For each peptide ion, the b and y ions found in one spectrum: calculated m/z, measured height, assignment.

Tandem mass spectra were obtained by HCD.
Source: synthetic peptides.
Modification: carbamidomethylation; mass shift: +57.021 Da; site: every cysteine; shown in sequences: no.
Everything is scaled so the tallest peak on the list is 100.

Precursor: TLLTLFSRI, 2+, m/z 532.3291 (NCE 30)
849.519: 100 "y7"
215.139: 87 "b2"
736.435: 85 "y6"
635.388: 43 "y5"
522.303: 39 "y4"
328.223: 12 "b3"
429.271: 6 "b4"
375.235: 5 "y3"
425.263: 4 "y7(2+)"

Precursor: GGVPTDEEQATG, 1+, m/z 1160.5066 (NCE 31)
947.395: 100 "y9"
785.331: 32 "b8"
984.427: 27 "b10"
913.390: 22 "b9"
656.289: 21 "b7"
527.246: 16 "b6"
1085.475: 16 "b11"
214.119: 14 "b3"
376.183: 14 "y4"

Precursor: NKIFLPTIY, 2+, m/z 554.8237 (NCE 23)
493.266: 100 "y4"
616.382: 93 "b5"
814.482: 85 "b7"
927.566: 56 "b8"
182.081: 49 "y1"
295.165: 40 "y2"
503.298: 30 "b4"
606.350: 29 "y5"
407.745: 11 "b7(2+)"
356.229: 9 "b3"
243.145: 7 "b2"
464.287: 7 "b8(2+)"
866.502: 5 "y7"
357.221: 4 "b6(2+)"
713.434: 4 "b6"
753.418: 4 "y6"
396.213: 3 "y3"